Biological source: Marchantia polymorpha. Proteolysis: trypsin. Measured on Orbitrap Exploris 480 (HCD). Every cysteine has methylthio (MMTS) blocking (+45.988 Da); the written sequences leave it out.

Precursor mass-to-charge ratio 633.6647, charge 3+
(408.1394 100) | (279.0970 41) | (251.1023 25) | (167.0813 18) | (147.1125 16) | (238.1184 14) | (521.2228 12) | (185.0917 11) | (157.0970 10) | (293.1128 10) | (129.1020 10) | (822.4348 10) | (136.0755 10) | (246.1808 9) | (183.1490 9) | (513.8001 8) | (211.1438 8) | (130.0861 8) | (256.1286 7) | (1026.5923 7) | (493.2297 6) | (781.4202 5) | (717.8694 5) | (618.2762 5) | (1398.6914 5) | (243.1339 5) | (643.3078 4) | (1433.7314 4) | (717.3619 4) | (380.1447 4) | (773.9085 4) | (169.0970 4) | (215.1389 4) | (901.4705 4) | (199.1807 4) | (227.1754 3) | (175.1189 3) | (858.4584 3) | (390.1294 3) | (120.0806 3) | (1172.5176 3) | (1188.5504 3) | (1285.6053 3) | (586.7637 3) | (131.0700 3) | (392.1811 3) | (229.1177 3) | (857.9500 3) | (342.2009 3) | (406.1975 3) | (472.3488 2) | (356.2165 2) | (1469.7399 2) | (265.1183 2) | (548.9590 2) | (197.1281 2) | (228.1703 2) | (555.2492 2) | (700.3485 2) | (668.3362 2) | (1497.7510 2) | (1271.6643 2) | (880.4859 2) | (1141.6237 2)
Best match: PSAPLYEDPERGDLLVK
Confidence in the match: very high
Alternative assignments: none close
Elemental formula: C85H135N21O28
Mass error: -3.3 ppm
Share of listed intensity explained: 62%
Backbone bonds with an ion: 10 of 16
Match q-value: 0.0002
Order taken from the database: Y6-E7, P9-D13
Marked peaks:
| m/z | ion |
|---|---|
| 147.1125 | y1 |
| 246.1808 | y2 |
| 472.3488 | y4 |
| 1026.5923 | y9 |
| 513.8001 | y9++ |
| 1141.6237 | y10 |
| 1433.7314 | y12 |
| 717.3619 | y12++ |
| 773.9085 | y13++ |
| 822.4348 | y14++ |
| 857.9500 | y15++ |
| 901.4705 | y16++ |
| 185.0917 | b2 |
| 256.1286 | b3 |
| 129.1020 | y1-H2O |
| 130.0861 | y1-NH3 |
| 228.1703 | y2-H2O |
| 167.0813 | b2-H2O |
| 238.1184 | b3-H2O |
| 157.0970 | a2 |
| 342.2009 | internal-DLL |
| 390.1294 | internal-YED-H2O |
| 406.1975 | internal-LYE |
| 408.1394 | internal-YED |
| 521.2228 | internal-LYED |
| 555.2492 | internal-PERGD |
| 618.2762 | internal-PLYED |
| 668.3362 | internal-PERGDL |
| 136.0755 | immonium Y |
| 717.8694 | y12++ isotope |
| 858.4584 | y15++ isotope |